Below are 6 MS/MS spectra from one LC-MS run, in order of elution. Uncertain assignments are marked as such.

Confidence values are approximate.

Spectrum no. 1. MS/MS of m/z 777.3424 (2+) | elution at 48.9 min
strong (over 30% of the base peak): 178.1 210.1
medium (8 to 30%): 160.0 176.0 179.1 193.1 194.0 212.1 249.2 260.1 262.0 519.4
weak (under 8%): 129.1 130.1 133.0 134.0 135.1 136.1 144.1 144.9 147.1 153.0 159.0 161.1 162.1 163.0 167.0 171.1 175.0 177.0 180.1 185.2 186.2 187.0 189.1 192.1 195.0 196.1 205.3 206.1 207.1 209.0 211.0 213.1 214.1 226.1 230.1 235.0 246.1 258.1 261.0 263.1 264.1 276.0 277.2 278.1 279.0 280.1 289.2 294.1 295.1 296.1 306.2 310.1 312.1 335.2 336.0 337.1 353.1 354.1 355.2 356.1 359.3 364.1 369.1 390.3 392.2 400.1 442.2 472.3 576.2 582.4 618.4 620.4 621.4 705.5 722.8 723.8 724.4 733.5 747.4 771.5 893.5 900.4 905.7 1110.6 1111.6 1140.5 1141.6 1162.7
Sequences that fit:
- FEDPC(+57.02)SLSVENEK [fairly confident]
Calculated monoisotopic mass: 1552.6715 Da | Intensity explained: 11% | Bonds covered: 8 of 12 | Measured neutral mass: 1552.670 Da | Cleavage: one end was not made by the enzyme
Peak labels:
147.1 y1
276.0 y2
390.3 y3
519.4 y4
618.4 y5
705.5 y6
277.2 b2
392.2 b3
258.1 y2-H2O
260.1 b2-NH3
249.2 a2
364.1 a3

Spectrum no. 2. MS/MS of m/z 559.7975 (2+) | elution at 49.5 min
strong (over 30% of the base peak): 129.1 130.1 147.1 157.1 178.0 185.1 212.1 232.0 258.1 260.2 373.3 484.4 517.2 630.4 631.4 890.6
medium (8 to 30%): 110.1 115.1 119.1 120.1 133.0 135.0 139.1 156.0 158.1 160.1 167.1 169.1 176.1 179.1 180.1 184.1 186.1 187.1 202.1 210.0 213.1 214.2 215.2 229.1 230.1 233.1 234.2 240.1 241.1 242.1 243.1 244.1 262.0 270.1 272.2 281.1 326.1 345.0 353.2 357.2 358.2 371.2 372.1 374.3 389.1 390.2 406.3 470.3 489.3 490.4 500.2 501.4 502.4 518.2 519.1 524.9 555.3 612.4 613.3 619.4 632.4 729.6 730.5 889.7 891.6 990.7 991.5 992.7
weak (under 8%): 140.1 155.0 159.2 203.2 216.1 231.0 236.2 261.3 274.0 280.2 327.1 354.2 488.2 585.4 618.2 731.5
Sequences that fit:
- (+57.02)-ATC(+57.02)VEQILK [leaning]
Measured neutral mass: 1117.580 Da
Peak labels:
147.1 y1
260.2 y2
373.3 y3
501.4 y4
630.4 y5
729.6 y6
889.7 y7
990.7 y8
129.1 b1
230.1 b2
489.3 b4
618.2 b5
212.1 b2-H2O
372.1 b3-H2O
202.1 a2
374.3 y3 isotope
502.4 y4 isotope

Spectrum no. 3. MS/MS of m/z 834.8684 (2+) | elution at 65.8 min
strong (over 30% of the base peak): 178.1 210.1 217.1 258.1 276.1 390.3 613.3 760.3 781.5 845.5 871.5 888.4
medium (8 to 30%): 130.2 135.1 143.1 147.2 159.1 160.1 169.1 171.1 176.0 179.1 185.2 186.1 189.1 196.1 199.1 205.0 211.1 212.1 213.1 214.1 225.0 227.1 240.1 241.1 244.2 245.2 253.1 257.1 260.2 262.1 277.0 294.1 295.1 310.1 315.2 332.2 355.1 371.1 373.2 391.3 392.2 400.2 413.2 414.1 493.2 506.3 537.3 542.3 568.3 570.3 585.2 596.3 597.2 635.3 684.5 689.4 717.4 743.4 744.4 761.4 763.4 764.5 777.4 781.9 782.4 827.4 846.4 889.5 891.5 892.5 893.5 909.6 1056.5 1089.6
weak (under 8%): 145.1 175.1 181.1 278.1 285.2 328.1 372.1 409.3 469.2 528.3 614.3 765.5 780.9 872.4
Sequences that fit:
- (+43.01)-TSEDHFQPFFNEK [leaning]
Measured neutral mass: 1667.722 Da
Peak labels:
147.2 y1
276.1 y2
390.3 y3
537.3 y4
684.5 y5
781.5 y6
909.6 y7
1056.5 y8
145.1 b1
613.3 b5
760.3 b6
888.4 b7
373.2 y3-NH3
891.5 y7-H2O
892.5 y7-NH3
585.2 a5
614.3 b5 isotope
761.4 b6 isotope
889.5 b7 isotope
893.5 y7-NH3 isotope

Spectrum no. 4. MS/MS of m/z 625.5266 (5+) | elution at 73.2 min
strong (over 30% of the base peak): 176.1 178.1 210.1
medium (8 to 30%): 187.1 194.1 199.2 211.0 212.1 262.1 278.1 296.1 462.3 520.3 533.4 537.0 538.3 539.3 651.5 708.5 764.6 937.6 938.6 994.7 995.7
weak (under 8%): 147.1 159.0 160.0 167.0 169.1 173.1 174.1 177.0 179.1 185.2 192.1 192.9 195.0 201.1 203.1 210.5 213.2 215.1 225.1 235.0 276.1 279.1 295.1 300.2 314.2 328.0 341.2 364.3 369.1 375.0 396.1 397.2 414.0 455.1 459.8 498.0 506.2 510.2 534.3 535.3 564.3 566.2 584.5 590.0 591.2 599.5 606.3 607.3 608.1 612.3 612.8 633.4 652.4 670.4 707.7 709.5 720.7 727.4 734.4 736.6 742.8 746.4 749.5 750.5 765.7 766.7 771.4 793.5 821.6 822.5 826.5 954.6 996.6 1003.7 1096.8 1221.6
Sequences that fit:
- LLSHSLLVTLAC(+57.02)HHPSDFTPAVH(+57.02)ASLDK [leaning]
Measured neutral mass: 3122.597 Da
Peak labels:
262.1 y2
462.3 y4
533.4 y5
727.4 y6
826.5 y7
994.7 y9
771.4 y14^2
937.6 y25^3
538.3 b5
651.5 b6
764.6 b7
520.3 b5-H2O
633.4 b6-H2O
199.2 a2
652.4 b6 isotope
765.7 b7 isotope
995.7 y9 isotope

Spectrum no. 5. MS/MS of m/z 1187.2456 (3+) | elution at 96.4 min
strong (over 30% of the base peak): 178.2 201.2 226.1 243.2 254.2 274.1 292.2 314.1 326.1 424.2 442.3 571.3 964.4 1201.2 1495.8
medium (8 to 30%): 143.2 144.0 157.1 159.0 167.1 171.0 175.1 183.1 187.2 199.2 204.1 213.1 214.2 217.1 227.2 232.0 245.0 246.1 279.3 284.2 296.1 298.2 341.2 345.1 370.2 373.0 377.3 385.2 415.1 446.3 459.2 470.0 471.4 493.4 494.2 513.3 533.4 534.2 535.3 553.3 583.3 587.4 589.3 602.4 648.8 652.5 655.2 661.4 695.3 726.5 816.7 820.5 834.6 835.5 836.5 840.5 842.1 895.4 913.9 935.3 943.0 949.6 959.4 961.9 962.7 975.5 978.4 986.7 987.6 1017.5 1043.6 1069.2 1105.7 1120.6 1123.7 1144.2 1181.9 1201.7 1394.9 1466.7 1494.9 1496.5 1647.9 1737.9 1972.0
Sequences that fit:
- RLSTIDESGSILSDISFDKTDESLDWDSSLVK as its M+1 isotope [tentative]
Measured neutral mass: 3558.715 Da (M+1 peak)
Peak labels:
446.3 y4
533.4 y5
834.6 y7
949.6 y8
1737.9 y15
943.0 y16^2
1972.0 y17
986.7 y17^2
1144.2 y20^2
571.3 b5
959.4 b9
341.2 y3-H2O
553.3 b5-H2O
1494.9 y27^2 or y13
159.0 imm(W)

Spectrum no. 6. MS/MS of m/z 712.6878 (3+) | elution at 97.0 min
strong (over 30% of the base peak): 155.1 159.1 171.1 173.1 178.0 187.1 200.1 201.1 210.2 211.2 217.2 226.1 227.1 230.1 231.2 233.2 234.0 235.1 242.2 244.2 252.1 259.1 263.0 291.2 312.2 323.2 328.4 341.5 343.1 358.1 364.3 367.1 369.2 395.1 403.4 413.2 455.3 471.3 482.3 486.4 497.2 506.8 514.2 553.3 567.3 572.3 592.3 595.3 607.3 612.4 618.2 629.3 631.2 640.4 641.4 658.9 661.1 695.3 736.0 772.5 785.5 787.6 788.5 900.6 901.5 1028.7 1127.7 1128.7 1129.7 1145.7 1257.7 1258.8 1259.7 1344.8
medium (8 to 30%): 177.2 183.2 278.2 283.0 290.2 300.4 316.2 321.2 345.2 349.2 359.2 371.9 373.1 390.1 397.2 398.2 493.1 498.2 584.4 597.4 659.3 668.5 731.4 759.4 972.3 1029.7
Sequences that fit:
- KDPEGLFLQDNIVAEFSVD [confident]
Calculated monoisotopic mass: 2135.0423 Da | Intensity explained: 14% | Bonds covered: 8 of 18 | Measured neutral mass: 2135.042 Da | Cleavage: one end was not made by the enzyme
Peak labels:
233.2 y2
244.2 b2
171.1 b3^2
640.4 b6
321.2 b6^2
900.6 b8
1028.7 b9
572.3 b10^2
1257.7 b11
629.3 b11^2
759.4 a7
901.5 b8 isotope

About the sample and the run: Enzyme: trypsin. The experiment used HCD for fragmentation. Fragment masses are of low resolution, good to about 0.5 m/z.